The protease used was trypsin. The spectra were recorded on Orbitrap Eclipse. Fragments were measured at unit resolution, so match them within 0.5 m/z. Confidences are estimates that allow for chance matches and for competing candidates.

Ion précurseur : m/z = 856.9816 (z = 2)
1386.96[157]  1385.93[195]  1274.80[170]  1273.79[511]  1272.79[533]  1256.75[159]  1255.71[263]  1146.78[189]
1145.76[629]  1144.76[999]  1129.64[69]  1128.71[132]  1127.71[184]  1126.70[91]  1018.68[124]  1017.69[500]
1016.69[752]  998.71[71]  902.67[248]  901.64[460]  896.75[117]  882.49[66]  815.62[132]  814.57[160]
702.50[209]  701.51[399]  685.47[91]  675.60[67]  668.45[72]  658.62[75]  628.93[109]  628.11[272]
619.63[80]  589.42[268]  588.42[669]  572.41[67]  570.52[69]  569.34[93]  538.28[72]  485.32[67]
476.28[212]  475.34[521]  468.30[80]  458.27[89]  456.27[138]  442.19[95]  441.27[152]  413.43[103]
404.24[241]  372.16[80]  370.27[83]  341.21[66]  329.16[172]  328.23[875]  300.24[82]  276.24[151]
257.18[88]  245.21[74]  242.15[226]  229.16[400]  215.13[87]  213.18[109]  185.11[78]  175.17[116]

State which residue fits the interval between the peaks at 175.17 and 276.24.
Between the peaks lies a gap of 101.07, matching threonine (T), for which the residue mass is 101.05.

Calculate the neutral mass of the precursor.
The m/z less the proton mass (1.00728), all multiplied by 2, is 1711.949 Da.

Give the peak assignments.
175.17	y1
276.24	y2
404.24	y3
475.34	y4
588.42	y5
701.51	y6
814.57	y7
901.64	y8
1016.69	y9
1144.76	y10
1272.79	y11
1385.93	y12
229.16	b2
328.23	b3
441.27	b4
569.34	b5
458.27	y4-NH3
998.71	y9-H2O
1126.70	y10-H2O
1127.71	y10-NH3
1255.71	y11-NH3
628.11	y11-H2O²⁺
882.49	b8-NH3
300.24	a3
413.43	a4
476.28	y4+i
589.42	y5+i
702.50	y6+i
902.67	y8+i
1017.69	y9+i
1128.71	y10-NH3+i
1145.76	y10+i
1256.75	y11-NH3+i
1273.79	y11+i
1386.96	y12+i

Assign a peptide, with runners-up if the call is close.
IDVLQQDSLILAQTR
Confidence: very high
Other possibilities: none

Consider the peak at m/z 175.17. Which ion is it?
At m/z 175.17 the ion is y1, which denotes the last residue (R), charge 1+.

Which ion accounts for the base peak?
The signal at m/z 1144.76 is annotated y10: the last 10 residues (QDSLILAQTR), charge 1+.

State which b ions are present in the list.
b2, b3, b4 and b5.